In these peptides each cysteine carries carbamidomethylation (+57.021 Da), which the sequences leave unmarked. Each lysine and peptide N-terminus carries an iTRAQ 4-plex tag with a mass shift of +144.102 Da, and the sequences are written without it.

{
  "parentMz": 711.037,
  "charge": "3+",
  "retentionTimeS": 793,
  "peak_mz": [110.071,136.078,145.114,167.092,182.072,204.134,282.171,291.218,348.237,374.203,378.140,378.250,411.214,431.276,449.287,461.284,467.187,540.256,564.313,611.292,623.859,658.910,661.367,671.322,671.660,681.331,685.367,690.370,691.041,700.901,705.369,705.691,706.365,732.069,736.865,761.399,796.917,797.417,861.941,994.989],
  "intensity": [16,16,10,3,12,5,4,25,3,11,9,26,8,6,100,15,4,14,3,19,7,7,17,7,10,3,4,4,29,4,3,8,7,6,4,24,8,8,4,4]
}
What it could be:
#1 HEEAPGHRPTTNPNASK (confidence 0.90)
Modified residues: only the fixed ones | Formula: C84[13C]6H143N29[15N]2O29 | Theoretical neutral mass: 2130.0810 Da | Share of listed intensity explained: 47% | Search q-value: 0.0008 | Source protein: Cysteine and glycine-rich protein 1 (CSRP1, P21291) | Residues: 92-108 | Organism: Homo sapiens | Precursor neutral mass: 2130.089 Da | Residues the ladder does not order: P5-N14
Identified fragments: 449.287 y3 | 378.250 y2 | 291.218 y1 | 611.292 b4 | 110.071 immonium H | 540.256 b3 | 411.214 b2 | 431.276 y3-H2O | 282.171 b1 | 705.369 parent-NH3^3+

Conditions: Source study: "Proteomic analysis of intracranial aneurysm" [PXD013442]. The sample is from Homo sapiens. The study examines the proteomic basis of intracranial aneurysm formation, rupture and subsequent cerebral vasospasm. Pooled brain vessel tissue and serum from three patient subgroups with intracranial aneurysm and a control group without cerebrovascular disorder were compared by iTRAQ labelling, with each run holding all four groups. The sample: material: brain vessel tissue; groups in itraq mix: control and three intracranial aneurysm subgroups (pooled). Digestion: trypsin. Run on LTQ Orbitrap, fragmented with HCD.